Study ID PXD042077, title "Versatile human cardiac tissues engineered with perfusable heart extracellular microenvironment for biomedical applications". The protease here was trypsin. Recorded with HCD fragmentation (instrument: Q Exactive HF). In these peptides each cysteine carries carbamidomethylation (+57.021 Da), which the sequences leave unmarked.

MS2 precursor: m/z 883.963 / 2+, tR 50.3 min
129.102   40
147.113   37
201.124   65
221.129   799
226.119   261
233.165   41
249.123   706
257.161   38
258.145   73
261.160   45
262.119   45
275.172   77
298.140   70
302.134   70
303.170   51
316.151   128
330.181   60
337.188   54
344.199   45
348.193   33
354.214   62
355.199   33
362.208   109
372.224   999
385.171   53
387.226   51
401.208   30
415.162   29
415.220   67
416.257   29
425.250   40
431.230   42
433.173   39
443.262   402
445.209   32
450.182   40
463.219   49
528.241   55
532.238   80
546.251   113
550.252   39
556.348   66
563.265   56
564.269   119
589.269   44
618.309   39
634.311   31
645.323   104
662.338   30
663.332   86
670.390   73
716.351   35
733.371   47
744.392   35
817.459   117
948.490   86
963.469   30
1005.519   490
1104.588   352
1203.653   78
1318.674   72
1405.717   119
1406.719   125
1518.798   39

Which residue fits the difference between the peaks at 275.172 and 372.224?
Gap 97.052: proline (P), residue mass 97.053.

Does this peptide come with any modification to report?
No.

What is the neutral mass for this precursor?
Neutral mass = 2 × (m/z − 1.00728) = 1765.911 Da.

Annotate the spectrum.
y1 at 147.113; y2 at 275.172; y3 at 372.224; y4 at 443.262; y5 at 556.348; y6 at 670.390; y7 at 817.459; y8 at 948.490; y9 at 1005.519; y10 at 1104.588; y11 at 1203.653; y12 at 1318.674; y13 at 1405.717; y14 at 1518.798; b2 at 249.123; b3 at 362.208; b5 at 564.269; b6 at 663.332; y1-H2O at 129.102; y2-H2O at 257.161; y2-NH3 at 258.145; y3-H2O at 354.214; y3-NH3 at 355.199; y4-H2O at 425.250; b3-H2O at 344.199; b4-H2O at 431.230; b5-H2O at 546.251; b6-H2O at 645.323; b7-H2O at 744.392; a2 at 221.129; int. LS at 201.124; int. PQ at 226.119; int. FL-CO at 233.165; int. FL at 261.160; int. FN at 262.119; int. LSD-H2O at 298.140; int. SDV at 302.134; int. LSD at 316.151; int. FLS-H2O at 330.181; int. FLS at 348.193; int. LSDV at 415.220; int. GMFN at 450.182; int. FLSD at 463.219; y13 isotope at 1406.719

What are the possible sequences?
  TFLSDVVGMFNIAPQK [firm]

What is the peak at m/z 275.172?
m/z 275.172 represents y2, namely the last 2 residues (QK), charge 1+.